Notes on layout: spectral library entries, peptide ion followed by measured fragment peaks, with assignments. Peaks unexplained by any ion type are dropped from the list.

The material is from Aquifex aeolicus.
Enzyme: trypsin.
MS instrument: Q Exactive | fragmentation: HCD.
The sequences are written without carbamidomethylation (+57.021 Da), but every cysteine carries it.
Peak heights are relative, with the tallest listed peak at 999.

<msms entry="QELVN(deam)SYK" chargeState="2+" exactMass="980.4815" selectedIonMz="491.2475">
<mz>230.112 240.097 241.081 258.107 310.176 353.182 354.167 397.209 452.251 482.245 512.236 567.278 611.305 654.312 724.394</mz>
<i>125 220 140 101 251 99 163 314 113 653 999 105 499 140 235</i>
<annotation>"a2" "b2-H2O" "b2-NH3" "b2" "y2" "b3-H2O" "b3-NH3" "y3" "b4-H2O" "precursor-H2O++" "y4" "b5-H2O" "y5" "b6-H2O" "y6"</annotation>
</msms>
Probability: 99%

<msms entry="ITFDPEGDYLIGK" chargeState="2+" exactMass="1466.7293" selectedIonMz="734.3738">
<mz>171.112 185.092 186.124 187.144 197.129 199.107 204.134 213.088 215.139 221.128 227.102 235.107 249.123 263.102 277.156 284.123 317.218 344.196 364.150 399.151 430.302 449.204 477.234 496.258 553.776 562.213 593.362 675.298 708.393 765.413 894.455 973.497 991.509 1106.537 1253.605 1354.659</mz>
<i>27 28 44 421 142 37 238 61 473 173 95 58 90 60 39 31 81 85 213 118 61 31 92 459 43 31 92 160 28 166 83 36 999 232 220 76</i>
<annotation>"internal-IG" "internal-DP-CO" "y2-H2O" "a2" "b2-H2O" "internal-PE-CO" "y2" "internal-DP" "b2" "internal-TF-CO" "internal-PE" "internal-FD-CO" "internal-TF" "internal-FD" "internal-YL" "internal-PEG" "y3" "b3-H2O" "internal-TFD" "internal-DPEG" "y4" "internal-GDYL" "b4" "y9++" "y10++" "internal-PEGDY" "y5" "internal-PEGDYL" "y6" "y7" "y8" "y9-H2O" "y9" "y10" "y11" "y12"</annotation>
</msms>
Probability: 99%

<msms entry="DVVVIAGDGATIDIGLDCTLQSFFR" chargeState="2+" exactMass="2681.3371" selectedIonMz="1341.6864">
<mz>175.118 187.107 201.122 213.159 215.102 215.138 229.118 284.195 314.170 413.238 526.323 556.290 597.360 684.344 797.421 826.435 897.463 898.466 1058.509 1173.533 1286.619 1343.650 1456.718 1571.749 1572.747 1684.823 1785.883 1786.888 1913.952 2085.975 2157.032 2158.048 2270.082</mz>
<i>325 180 123 131 377 134 124 134 999 908 386 300 232 250 181 183 150 188 359 232 128 899 418 565 681 261 324 469 258 296 263 468 124</i>
<annotation>"y1" "a2" "internal-ID-CO" "internal-VI" "b2" "internal-TI" "internal-ID" "internal-VIA" "b3" "b4" "b5" "y4" "b6" "y5" "y6" "b9" "b10" "y7" "y8" "y9" "y10" "y11" "y12" "y13" "y13 isotope" "y14" "y15" "y15 isotope" "y17" "y19" "y20" "y20 isotope" "y21"</annotation>
</msms>
Probability: 90%

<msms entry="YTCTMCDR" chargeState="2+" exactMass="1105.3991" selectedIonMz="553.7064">
<mz>175.118 237.124 265.117 682.265 842.296 943.350</mz>
<i>343 480 217 734 999 424</i>
<annotation>"y1" "a2" "b2" "y5" "y6" "y7"</annotation>
</msms>
Probability: 99%

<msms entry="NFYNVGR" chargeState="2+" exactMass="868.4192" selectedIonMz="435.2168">
<mz>158.092 175.119 215.113 232.140 234.123 245.091 262.116 314.182 331.208 425.182 428.224 445.251 591.292 608.314 755.384</mz>
<i>27 115 33 113 605 39 81 26 113 47 86 462 40 999 77</i>
<annotation>"y1-NH3" "y1" "y2-NH3" "y2" "a2" "b2-NH3" "b2" "y3-NH3" "y3" "b3" "y4-NH3" "y4" "y5-NH3" "y5" "y6"</annotation>
</msms>
Probability: 99%

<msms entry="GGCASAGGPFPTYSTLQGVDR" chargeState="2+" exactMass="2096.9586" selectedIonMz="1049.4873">
<mz>175.119 275.082 346.119 446.234 504.190 574.291 788.440 875.457 1038.522 1236.615 1480.740 1537.769 1594.783 1665.822 1666.819 1752.850</mz>
<i>147 154 120 128 108 117 101 275 251 999 605 286 754 204 246 136</i>
<annotation>"y1" "b3" "b4" "y4" "b6" "y5" "y7" "y8" "y9" "y11" "y13" "y14" "y15" "y16" "y16 isotope" "y17"</annotation>
</msms>
Probability: 99%